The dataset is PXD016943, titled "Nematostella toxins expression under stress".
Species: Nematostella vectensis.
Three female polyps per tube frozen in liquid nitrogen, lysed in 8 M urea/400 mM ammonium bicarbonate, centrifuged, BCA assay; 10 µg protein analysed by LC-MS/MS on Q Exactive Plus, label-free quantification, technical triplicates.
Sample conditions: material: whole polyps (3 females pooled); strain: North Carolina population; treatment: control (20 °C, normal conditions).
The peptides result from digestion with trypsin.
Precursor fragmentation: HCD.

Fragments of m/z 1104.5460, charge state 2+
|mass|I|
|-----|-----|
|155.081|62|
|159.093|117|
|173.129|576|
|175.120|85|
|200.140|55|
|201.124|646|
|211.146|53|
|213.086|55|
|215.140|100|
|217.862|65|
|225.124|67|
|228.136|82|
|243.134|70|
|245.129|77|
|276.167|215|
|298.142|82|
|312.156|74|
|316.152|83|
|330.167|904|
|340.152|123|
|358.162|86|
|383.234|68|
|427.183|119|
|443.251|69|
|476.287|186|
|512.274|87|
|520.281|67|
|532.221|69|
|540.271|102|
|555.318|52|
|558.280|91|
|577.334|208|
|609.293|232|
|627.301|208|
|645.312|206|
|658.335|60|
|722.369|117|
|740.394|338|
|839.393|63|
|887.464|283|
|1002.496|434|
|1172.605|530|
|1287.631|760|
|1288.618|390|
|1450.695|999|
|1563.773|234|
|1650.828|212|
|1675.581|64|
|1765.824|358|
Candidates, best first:
1. SIEIDSLYDGIDFYTSITR, probability 99%
Elemental formula: C99H150N22O35
Matched intensity: 81%
Bond coverage: 15 of 18
Protein match: Heat shock protein 70 (NEMVEDRAFT_v1g195315, A7T144)
Protein positions: 281-299
Observed mass: 2207.077 Da
Cleavage: one end was not made by the enzyme
Order taken from the database: S1-I2, G10-I11, S16-I17
Peaks accounted for: 173.13 is a2 | 175.12 is y1 | 201.12 is b2 | 215.14 is internal-IT | 225.12 is internal-IE-18 | 243.13 is internal-IE | 276.17 is y2 | 298.14 is internal-IDS-18 | 312.16 is b3-18 | 316.15 is internal-IDS | 330.17 is b3 | 340.15 is internal-EID-18 | 358.16 is internal-EID | 443.25 is b4 | 476.29 is y4 | 540.27 is b5-18 | 558.28 is b5 | 577.33 is y5 | 627.30 is b6-18 | 645.31 is b6 | 740.39 is y6 | 887.46 is y7 | 1002.50 is y8 | 1172.61 is y10 | 1287.63 is y11 | 1450.70 is y12 | 1563.77 is y13 | 1650.83 is y14 | 1765.82 is y15